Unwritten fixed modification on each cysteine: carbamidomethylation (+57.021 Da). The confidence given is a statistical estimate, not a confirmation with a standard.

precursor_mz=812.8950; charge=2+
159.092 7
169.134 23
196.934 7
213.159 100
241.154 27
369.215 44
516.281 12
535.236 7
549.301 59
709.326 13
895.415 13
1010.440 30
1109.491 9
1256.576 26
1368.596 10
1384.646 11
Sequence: [+26.0157]-TIQFVDWCPTGFK
Confidence: fairly high, 85%
Calculated mass: 1623.7756 Da | Mass error: -0.1 ppm | Explained intensity: 88% | Backbone bonds with an ion: 7 of 12 | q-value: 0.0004
Annotation: 159.09 [imm W], 213.16 [a(2)], 241.15 [b(2)], 369.22 [b(3)], 516.28 [b(4)], 549.30 [y(5)], 709.33 [y(6)], 895.42 [y(7)], 1010.44 [y(8)], 1109.49 [y(9)], 1256.58 [y(10)], 1384.65 [y(11)]

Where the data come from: Sample species: Mus musculus. Proteolytic enzyme: trypsin. Measurements were performed with Q Exactive Plus as the instrument.